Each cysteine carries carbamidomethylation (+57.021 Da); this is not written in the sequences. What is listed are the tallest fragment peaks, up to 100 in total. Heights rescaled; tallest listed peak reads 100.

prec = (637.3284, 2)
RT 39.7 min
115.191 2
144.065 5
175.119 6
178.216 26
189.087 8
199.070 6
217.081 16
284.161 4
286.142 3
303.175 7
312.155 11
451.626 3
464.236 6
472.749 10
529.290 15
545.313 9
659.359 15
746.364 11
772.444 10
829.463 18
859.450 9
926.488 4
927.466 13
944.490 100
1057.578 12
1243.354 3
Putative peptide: ESLDAVNVRDR
Certainty: fair, 70%
Precursor neutral mass: 1272.642 Da
Peaks accounted for: y(1) at 175.119, a(2) at 189.087, b(2)-H2O at 199.070, b(2) at 217.081, b(3)-H2O at 312.155, y(8)-NH3++ at 464.236, y(8)++ at 472.749, y(9)++ at 529.290, y(4) at 545.313, y(5) at 659.359, y(7) at 829.463, y(8)-H2O at 926.488, y(8)-NH3 at 927.466, y(8) at 944.490, y(9) at 1057.578

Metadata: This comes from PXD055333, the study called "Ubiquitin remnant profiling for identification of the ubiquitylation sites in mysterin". Sample from Homo sapiens. Experimental condition: strain: HEK293T; material: cells; genotype: mysterin RING finger and ATPase mutant (H4014N/K2426A/K2775A) overexpression; extract: K-ε-GG ubiquitin remnant peptide enrichment. The protease used was trypsin. Acquired on Orbitrap Fusion Lumos with HCD.